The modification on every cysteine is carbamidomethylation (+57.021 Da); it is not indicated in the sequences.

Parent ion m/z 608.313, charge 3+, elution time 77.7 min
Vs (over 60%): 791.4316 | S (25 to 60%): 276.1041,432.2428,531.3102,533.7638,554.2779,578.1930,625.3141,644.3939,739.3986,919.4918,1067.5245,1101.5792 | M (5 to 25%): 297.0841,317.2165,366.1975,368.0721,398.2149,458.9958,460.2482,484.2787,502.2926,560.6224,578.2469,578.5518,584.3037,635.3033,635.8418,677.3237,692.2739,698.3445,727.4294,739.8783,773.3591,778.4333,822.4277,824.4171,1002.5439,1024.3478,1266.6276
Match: NLVTETVM[Oxidation]QM[Oxidation]LVDVAK
Probability: 0.99
Theoretical neutral mass: 1821.9216 Da | Backbone bonds with an ion: 9 of 15 | Source protein: Glucose-6-phosphate isomerase (GPI, Q3ZBD7) | Residues: 58-73 | Protein's organism: Bos taurus | Precursor neutral mass: 1821.917 Da | Stretches of unproven order: N1-T4, T6-V7, V14-K16
Matched peaks: y3 = 317.2165 | y4 = 432.2428 | y8(2+) = 460.2482 | y5 = 531.3102 | y9(2+) = 533.7638 | y11-NH3(2+) = 625.3141 | y6 = 644.3939 | y12(2+) = 698.3445 | y7-CH4SO = 727.4294 | b7-H2O = 739.3986 | y7 = 791.4316 | y8 = 919.4918 | y11 = 1266.6276

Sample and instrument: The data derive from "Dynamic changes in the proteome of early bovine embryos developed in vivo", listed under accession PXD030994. The sample material stems from Bos taurus. The protease here was trypsin. Acquisition was done on timsTOF Pro.